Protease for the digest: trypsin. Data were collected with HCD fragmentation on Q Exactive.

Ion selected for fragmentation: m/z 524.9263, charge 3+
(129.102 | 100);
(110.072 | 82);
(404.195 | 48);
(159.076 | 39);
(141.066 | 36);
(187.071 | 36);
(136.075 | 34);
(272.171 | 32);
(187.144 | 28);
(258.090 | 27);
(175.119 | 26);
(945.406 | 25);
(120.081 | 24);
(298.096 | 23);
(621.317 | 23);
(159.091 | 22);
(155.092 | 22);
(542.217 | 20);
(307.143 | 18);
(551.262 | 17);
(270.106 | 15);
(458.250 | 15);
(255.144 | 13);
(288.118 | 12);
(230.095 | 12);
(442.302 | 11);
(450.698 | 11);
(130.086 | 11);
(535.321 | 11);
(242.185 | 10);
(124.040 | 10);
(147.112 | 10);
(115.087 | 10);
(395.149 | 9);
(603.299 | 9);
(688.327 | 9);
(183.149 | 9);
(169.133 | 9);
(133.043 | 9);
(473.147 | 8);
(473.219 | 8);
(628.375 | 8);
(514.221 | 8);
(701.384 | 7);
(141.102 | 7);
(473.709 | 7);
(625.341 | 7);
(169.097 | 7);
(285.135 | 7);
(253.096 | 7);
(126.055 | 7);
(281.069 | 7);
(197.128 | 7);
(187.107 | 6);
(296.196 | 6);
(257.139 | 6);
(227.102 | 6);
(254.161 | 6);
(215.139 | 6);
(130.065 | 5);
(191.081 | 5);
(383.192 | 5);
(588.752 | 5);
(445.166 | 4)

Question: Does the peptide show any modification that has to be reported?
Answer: Yes. Reportable: carbamidomethylation on C8 and carbamidomethylation on C12.

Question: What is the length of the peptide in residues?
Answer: 13 amino acid residues.

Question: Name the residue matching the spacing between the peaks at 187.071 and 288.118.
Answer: The gap comes to 101.047. The residue that fits is threonine (T), residue mass 101.048.

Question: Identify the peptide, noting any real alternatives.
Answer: GETLKVPC[Carbamidomethyl]HFPC[Carbamidomethyl]K
Estimated probability: 0.99

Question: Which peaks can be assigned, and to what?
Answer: 110.072 = imm H | 120.081 = imm F | 129.102 = y1-H2O | 130.086 = y1-NH3 | 133.043 = imm C(cam) | 147.112 = y1 | 159.076 = a2 | 187.071 = b2 | 270.106 = b3-H2O | 288.118 = b3 | 307.143 = y2 | 383.192 = b4-H2O | 395.149 = internal-PC[Carbamidomethyl]H | 404.195 = y3 | 442.302 = internal-TLKV | 445.166 = internal-C[Carbamidomethyl]HF | 542.217 = internal-PC[Carbamidomethyl]HF | 551.262 = y4 | 688.327 = y5 | 945.406 = y7

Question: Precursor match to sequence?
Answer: The calculated value is m/z 524.9269, and the resulting error is -1.1 ppm.